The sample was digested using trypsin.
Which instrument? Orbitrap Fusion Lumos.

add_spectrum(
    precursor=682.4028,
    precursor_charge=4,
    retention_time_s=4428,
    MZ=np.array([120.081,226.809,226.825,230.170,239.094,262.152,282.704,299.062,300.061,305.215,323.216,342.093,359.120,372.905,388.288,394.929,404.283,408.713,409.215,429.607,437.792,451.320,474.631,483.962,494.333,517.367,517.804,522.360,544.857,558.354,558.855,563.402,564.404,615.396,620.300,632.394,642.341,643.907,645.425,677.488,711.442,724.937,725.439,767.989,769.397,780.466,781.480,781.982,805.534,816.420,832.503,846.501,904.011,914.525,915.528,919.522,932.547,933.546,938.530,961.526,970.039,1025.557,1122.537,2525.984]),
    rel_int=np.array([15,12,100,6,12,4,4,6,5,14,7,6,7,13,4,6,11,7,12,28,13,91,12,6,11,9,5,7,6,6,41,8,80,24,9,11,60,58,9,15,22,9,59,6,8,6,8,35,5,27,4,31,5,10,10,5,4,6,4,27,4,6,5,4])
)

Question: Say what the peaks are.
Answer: [(451.320, "y(1)"), (564.404, "y(2)"), (282.704, "y(2)++"), (677.488, "y(3)"), (437.792, "b(2)++"), (494.333, "b(3)++"), (558.855, "b(4)++"), (372.905, "b(4)+++"), (615.396, "b(5)++"), (643.907, "b(6)++"), (429.607, "b(6)+++"), (725.439, "b(7)++"), (483.962, "b(7)+++"), (781.982, "b(8)++"), (846.501, "b(9)++"), (904.011, "b(10)++"), (961.526, "b(11)++"), (1025.557, "b(12)++"), (359.120, "internal N(deam)DQ"), (305.215, "tag ion")]

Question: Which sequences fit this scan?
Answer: (tmtpro)-HK(tmtpro)IEIGYLEN(deam)DQLLK(tmtpro)
Confidence in the match: very strong